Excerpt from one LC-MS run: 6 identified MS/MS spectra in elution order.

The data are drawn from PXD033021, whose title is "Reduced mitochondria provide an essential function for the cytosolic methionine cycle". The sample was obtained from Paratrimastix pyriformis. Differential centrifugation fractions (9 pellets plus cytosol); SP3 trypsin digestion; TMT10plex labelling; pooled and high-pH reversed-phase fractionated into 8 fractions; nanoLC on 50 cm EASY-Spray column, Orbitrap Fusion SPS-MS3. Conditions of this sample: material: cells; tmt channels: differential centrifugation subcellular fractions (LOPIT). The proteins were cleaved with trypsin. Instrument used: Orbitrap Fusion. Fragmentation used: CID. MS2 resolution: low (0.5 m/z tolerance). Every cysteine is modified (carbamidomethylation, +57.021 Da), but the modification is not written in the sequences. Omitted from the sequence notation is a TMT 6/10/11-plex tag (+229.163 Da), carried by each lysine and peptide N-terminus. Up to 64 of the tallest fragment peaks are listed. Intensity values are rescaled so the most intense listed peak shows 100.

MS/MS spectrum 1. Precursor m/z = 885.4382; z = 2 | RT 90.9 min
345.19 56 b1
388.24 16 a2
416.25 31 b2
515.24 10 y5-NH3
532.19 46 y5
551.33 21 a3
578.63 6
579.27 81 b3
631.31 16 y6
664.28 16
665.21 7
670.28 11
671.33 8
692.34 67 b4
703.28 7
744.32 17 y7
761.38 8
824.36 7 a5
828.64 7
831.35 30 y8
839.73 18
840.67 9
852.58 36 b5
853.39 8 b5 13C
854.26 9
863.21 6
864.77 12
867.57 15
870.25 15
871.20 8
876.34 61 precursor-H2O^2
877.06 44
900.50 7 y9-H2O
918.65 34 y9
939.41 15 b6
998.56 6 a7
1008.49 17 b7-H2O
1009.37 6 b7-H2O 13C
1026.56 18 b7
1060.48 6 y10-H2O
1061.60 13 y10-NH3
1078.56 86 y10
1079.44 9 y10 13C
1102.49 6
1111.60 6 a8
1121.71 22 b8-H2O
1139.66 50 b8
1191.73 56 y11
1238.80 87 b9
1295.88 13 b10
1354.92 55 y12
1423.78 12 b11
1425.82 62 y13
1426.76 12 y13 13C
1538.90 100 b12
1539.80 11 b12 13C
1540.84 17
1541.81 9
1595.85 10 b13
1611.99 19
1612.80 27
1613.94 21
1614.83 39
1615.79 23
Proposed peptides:
- DAYICSSLVGQN[+0.9840]GR [0.95]
Organism: Paratrimastix pyriformis | Order taken from the database: none

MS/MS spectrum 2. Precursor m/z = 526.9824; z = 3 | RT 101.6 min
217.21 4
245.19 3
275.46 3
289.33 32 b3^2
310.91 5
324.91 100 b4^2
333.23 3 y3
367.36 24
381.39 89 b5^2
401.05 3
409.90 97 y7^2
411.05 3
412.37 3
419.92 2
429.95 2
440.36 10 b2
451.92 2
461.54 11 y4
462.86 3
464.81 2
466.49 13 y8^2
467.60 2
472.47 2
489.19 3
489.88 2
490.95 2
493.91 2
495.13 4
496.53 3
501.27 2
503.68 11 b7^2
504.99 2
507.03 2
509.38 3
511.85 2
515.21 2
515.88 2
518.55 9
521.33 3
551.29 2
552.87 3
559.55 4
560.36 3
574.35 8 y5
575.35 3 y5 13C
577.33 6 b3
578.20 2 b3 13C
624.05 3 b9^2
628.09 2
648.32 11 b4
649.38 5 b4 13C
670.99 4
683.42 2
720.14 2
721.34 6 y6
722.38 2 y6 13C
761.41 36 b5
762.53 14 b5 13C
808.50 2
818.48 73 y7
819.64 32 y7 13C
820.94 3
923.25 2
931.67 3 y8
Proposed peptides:
- PIHALPFLQTGR [0.99]
Organism: Paratrimastix pyriformis | Order taken from the database: P1-I2, T10-R12

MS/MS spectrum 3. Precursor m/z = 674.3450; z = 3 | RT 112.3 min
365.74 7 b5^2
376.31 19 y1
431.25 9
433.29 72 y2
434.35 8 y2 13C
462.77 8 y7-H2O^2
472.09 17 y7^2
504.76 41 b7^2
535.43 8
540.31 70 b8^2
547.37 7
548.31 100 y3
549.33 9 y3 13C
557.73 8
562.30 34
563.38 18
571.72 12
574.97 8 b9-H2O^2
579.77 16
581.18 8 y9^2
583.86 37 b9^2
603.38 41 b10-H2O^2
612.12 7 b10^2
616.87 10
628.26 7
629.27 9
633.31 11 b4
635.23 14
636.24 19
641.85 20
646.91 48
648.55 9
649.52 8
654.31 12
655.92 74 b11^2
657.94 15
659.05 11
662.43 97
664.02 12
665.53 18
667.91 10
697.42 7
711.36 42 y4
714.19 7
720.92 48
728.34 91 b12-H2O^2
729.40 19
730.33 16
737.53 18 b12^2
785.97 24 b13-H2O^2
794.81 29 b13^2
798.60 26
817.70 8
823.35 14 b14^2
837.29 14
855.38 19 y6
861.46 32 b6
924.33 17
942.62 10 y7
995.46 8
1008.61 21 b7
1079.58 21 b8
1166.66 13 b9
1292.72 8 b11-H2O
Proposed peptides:
- AQFGPMFASGSYDGK [0.99]
Organism: Paratrimastix pyriformis | Termini: one end was not made by the enzyme | Order taken from the database: A1-G4

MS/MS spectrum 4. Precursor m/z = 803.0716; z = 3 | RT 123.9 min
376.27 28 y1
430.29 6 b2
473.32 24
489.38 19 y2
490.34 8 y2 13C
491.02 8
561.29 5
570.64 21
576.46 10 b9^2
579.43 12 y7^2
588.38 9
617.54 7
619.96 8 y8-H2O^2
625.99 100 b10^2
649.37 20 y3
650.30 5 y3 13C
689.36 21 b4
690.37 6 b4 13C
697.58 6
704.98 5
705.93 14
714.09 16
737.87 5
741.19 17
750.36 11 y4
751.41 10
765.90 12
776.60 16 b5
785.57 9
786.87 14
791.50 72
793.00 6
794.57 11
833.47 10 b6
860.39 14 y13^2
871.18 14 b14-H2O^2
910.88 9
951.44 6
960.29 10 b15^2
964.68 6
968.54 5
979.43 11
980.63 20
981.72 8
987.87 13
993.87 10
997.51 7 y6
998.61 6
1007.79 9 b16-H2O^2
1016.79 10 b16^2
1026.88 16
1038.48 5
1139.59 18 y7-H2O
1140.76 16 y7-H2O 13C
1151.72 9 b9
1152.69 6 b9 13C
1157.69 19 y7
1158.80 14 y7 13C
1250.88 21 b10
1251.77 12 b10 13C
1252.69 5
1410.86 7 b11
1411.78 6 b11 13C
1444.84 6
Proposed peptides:
- TVCVSGFGNVCW[+3.9949]GTCLK [0.85]
- other [0.15]
Order taken from the database: T1-V2, C3-V4, F7-N9, W12-G13

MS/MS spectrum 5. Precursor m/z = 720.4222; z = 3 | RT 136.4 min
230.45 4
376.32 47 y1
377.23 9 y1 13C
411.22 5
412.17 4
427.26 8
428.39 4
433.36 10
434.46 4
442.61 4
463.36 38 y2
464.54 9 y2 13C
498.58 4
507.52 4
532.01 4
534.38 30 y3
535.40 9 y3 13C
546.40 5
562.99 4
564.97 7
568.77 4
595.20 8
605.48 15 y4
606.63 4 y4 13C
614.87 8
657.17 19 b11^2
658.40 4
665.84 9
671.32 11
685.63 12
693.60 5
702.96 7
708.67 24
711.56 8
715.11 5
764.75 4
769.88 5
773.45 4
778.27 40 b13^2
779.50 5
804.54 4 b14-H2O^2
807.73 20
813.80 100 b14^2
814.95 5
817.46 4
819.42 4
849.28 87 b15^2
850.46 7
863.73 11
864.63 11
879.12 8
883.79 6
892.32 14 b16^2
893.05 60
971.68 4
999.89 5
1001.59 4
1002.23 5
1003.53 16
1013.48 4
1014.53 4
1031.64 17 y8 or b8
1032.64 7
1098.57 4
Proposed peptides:
- ALVMATSQPLAELAASK [0.85]
- other [0.15]
Organism: Paratrimastix pyriformis | Termini: one end was not made by the enzyme | Order taken from the database: A1-A11, E12-L13

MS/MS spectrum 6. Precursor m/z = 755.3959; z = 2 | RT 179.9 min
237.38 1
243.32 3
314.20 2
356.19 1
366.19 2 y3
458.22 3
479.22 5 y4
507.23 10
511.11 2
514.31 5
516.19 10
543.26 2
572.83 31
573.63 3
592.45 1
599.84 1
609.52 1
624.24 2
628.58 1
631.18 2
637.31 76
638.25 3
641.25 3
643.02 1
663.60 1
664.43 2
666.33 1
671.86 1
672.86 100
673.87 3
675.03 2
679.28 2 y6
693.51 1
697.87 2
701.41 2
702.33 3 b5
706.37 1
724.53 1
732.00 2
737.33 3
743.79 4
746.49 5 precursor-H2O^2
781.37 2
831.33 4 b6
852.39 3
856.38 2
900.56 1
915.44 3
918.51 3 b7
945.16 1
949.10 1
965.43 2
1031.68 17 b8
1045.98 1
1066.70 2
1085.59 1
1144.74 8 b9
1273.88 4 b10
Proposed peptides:
- VGNMAESILEAF [0.90]
Organism: Paratrimastix pyriformis | Termini: one end was not made by the enzyme | Order taken from the database: V1-A5, A11-F12